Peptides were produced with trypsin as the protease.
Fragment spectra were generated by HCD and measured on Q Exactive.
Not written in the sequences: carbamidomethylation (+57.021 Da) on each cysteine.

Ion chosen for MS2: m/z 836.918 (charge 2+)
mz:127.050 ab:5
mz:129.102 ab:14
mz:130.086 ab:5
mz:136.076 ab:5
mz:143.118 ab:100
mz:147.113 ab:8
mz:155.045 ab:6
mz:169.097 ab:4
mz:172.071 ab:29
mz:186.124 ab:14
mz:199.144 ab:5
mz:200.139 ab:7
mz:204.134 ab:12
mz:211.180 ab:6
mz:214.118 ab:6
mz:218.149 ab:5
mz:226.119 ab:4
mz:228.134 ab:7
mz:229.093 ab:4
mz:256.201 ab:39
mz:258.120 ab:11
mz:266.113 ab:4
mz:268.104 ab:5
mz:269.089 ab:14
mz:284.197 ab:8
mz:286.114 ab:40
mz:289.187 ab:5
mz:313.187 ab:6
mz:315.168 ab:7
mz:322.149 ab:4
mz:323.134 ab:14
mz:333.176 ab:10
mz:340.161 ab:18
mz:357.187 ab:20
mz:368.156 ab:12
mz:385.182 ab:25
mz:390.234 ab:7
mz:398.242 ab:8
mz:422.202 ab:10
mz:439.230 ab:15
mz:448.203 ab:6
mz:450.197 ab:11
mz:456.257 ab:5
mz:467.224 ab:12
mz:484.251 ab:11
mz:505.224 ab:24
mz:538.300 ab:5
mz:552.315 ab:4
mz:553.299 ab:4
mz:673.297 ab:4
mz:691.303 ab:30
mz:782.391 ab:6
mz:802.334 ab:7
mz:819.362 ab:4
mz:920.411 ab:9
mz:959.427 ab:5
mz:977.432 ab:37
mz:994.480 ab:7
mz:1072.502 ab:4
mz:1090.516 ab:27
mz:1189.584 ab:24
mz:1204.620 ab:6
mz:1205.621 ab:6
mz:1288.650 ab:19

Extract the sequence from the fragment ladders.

The uncharged mass of the precursor at m/z 836.918 (2+) is 1671.821 Da.

The y series goes from the C-terminus, and its starting value is water plus a proton (19.018):
y1 147.113: +128.095 = K
y2 204.134: +57.021 = G
y3 333.176: +129.042 = E
y4 448.203: +115.027 = D
y5 505.224: +57.021 = G
y6 691.303: +186.079 = W
y7 819.362: +128.059 = Q
y8 920.411: +101.049 = T
y9 977.432: +57.021 = G
y10 1090.516: +113.084 = L/I
y11 1189.584: +99.068 = V
y12 1288.650: +99.066 = V
Delta (MH+ - last y): 384.18 = a gap, left open

With a proton (1.007) as the starting point, the b ladder from the N-terminus reads:
b2 172.071: +171.064 = maybe G + N; order not shown
b3 286.114: +114.043 = N
b4 385.182: +99.068 = V
b5 484.251: +99.069 = V

What the steps support is <gap 171.064>NVVVLGTQWGDEGK; they leave the rest open. Any L could be I.

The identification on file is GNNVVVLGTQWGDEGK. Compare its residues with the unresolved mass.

The gap of 171.064 is GN, calculated 171.064.
The peptide's calculated mass is 1671.822 Da.

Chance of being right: 0.99
What each peak is: 129.102 y1-H2O; 130.086 y1-NH3; 147.113 y1; 155.045 b2-NH3; 172.071 b2; 186.124 y2-H2O; 199.144 VV internal; 204.134 y2; 214.118 NV internal; 229.093 NN internal; 258.120 a3; 268.104 b3-H2O; 269.089 b3-NH3; 286.114 b3; 313.187 NVV internal; 315.168 y3-H2O; 333.176 y3; 357.187 a4; 368.156 b4-NH3; 385.182 b4; 448.203 y4; 456.257 a5; 467.224 b5-NH3; 484.251 b5; 505.224 y5; 673.297 y6-H2O; 691.303 y6; 802.334 y7-NH3; 819.362 y7; 920.411 y8; 959.427 y9-H2O; 977.432 y9; 1072.502 y10-H2O; 1090.516 y10; 1189.584 y11; 1288.650 y12